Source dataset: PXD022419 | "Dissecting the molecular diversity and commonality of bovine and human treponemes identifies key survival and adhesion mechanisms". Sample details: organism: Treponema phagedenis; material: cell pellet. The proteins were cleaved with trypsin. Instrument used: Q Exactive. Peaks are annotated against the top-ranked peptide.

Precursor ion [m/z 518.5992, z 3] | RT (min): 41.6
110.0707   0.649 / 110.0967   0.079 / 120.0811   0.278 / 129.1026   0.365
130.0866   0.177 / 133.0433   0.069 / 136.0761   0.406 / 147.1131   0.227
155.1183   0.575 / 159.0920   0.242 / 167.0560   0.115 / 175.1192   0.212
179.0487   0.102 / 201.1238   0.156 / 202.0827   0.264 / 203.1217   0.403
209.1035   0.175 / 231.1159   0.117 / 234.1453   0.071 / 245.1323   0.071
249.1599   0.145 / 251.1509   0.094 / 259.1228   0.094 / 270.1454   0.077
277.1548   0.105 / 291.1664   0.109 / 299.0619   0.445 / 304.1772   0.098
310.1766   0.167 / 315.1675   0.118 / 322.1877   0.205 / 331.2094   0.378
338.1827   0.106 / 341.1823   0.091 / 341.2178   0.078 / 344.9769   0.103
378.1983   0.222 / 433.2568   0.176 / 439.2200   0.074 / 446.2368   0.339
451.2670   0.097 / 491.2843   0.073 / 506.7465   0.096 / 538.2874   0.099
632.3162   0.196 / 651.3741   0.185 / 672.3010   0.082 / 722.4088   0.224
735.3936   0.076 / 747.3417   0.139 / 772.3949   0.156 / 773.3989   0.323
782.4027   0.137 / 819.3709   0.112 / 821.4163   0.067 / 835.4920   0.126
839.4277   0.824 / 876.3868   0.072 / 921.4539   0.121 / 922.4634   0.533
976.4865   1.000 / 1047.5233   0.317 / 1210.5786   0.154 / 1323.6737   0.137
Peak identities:
147.1131: y1 +K
234.1453: y2 +S
291.1664: y3 +G
378.1983: y4 +S
491.2843: y5 +I
782.4027: y8 +GSF
839.4277: y9 +G
976.4865: y10 +H
1047.5233: y11 +A
1210.5786: y12 +Y
1323.6737: y13 +L
231.1159: b2 +VM
632.3162: b12^2
129.1026: y1-H2O
130.0866: y1-NH3
821.4163: y9-H2O
203.1217: a2
201.1238: internal-IS
209.1035: internal-AH
245.1323: internal-ML
249.1599: internal-LY-CO
277.1548: internal-LY
110.0707: Imm-H
120.0811: Imm-F
136.0761: Imm-Y
ID: VMLYAHGGSFISGSK, very high, 99%
Mods: none
Formula: C70H108N18O20S
Calculated mass: 1552.7708 Da
Share of listed intensity explained: 49%
Protein: Alpha/beta hydrolase (FUT82_04510, A0A0B7GWL1)
Residues: 72-86
Likely co-fragmented peptide: SNLALVEYK, charge 2, m/z 518.79; its peaks: b2 202.0827, y2 310.1766, b3 315.1675, y3 439.2200, y4 538.2874, y5 651.3741, y6 722.4088, y7 835.4920